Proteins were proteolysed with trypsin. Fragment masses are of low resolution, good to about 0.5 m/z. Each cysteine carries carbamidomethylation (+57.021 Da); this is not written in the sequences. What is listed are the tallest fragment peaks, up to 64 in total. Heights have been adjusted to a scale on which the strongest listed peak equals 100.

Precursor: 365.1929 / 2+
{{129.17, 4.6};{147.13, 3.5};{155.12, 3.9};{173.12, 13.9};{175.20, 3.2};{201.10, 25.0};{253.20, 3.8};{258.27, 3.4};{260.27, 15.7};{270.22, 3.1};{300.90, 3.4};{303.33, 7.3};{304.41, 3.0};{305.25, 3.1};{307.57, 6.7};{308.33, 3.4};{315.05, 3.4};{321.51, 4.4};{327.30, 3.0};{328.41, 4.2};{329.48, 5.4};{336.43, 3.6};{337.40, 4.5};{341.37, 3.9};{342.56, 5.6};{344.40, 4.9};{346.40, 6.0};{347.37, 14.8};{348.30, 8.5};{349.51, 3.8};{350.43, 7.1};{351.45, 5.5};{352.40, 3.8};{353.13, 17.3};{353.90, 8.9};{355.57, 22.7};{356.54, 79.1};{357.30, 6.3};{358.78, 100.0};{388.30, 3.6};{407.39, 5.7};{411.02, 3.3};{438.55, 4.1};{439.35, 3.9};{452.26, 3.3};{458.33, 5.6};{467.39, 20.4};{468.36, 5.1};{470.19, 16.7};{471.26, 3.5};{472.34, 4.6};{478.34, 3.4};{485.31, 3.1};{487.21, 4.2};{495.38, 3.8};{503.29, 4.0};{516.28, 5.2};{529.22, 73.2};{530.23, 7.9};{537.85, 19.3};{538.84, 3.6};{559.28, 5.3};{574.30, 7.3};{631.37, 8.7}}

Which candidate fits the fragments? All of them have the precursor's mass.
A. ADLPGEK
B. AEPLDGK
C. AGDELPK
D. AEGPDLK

Select D (AEGPDLK). Matched b and y ions: 2 for A, 5 for B, 5 for C and 9 for D.

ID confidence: 0.98
Explained peaks:
ion	m/z
y1	147.13
a2	173.12
b2	201.10
y2	260.27
prec-H2O++	356.54
b5-H2O	452.26
b5	470.19
b5 iso1	471.26
y4	472.34
y5	529.22
y5 iso1	530.23